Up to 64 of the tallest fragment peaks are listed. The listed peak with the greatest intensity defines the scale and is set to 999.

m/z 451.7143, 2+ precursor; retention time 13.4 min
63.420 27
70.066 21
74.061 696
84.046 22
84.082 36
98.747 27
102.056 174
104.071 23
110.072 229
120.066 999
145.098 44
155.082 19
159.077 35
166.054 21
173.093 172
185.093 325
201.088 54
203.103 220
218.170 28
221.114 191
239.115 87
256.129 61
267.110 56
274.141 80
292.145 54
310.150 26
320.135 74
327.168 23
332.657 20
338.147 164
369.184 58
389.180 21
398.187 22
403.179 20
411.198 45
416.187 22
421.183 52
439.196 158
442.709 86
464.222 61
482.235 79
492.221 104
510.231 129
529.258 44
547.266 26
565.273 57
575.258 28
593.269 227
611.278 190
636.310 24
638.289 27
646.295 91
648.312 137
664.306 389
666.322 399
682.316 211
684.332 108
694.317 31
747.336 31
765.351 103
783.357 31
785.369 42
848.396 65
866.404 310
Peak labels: {"y1": 120.066, "y2": 221.114, "y3": 292.145, "y6": 565.273, "b2": 201.088, "b3": 338.147, "b4": 439.196, "b5": 510.231, "b6": 611.278, "b7": 682.316, "b8": 783.357, "y1-18": 102.056, "y2-18": 203.103, "y3-18": 274.141, "y6-18": 547.266, "y7-18": 684.332, "b3-18": 320.135, "b4-18": 421.183, "b5-18": 492.221, "b6-18": 593.269, "b7-18": 664.306, "b7-18^2": 332.657, "b8-18": 765.351, "a2": 173.093, "a3": 310.150, "a4": 411.198, "a5": 482.235, "prec-18^2": 442.709, "internal HT": 239.115, "internal EH": 267.110, "Imm-T": 74.061, "Imm-E-18": 84.046, "Imm-H": 110.072}
ID: AEHTATATT, probability 0.99
Calculated mass: 901.4141 Da | Precursor error: -0.1 ppm | Matched intensity: 71% | Bond coverage: 7 of 8 | Source protein: Zinc finger CCCH domain-containing protein 13 (ZC3H13, Q5T200) | Taxon: Homo sapiens | Measured neutral mass: 901.414 Da | Stretches of unproven order: A1-E2

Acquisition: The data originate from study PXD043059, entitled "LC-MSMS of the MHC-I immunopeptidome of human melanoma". The origin of the sample is Homo sapiens. Sample conditions: extract: MHC class I immunoprecipitated peptides. The analysis was done without digesting the sample with a protease. Instrument for these spectra: orbitrap.